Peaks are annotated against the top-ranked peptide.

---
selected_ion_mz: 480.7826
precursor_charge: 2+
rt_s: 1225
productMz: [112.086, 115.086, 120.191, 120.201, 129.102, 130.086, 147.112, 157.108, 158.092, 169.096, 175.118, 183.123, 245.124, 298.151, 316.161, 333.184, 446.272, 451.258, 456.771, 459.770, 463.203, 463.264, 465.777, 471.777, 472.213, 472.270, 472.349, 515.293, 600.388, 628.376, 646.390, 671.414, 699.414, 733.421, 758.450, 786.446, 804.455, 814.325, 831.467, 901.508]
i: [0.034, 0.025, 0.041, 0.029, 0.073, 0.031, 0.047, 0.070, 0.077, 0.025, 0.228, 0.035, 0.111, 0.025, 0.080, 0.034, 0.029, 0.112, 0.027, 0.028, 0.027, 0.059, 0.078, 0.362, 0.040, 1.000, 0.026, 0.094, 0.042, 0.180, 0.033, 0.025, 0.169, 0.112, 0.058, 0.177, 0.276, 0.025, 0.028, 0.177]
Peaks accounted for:
112.086	immonium R-NH3
157.108	y1-H2O
158.092	y1-NH3
175.118	y1
245.124	y2-NH3
298.151	b3-NH3
316.161	y3-NH3
333.184	y3
446.272	y4
471.777	precursor-H2O²⁺
472.270	precursor-NH3²⁺
515.293	b5
628.376	b6
646.390	y6
699.414	b7
733.421	y7
758.450	a8
786.446	b8
804.455	y8
Rank 1: RASSLIASR
ID confidence: very high, 99%
Competing matches: none close
Modified residues: none | Chemical formula: C39H73N15O13 | Theoretical neutral mass: 959.5512 Da | Precursor error: -0.6 ppm | Matched intensity: 76% | Precursor neutral mass: 959.551 Da

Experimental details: Species listed for the study: Yarrowia lipolytica and Rhodotorula toruloides. Recorded for this sample: strain: IFO0880; material: cells; method: label-free data-dependent acquisition, Orbitrap Fusion Lumos. The peptides result from digestion with trypsin. How were the ions fragmented? By HCD.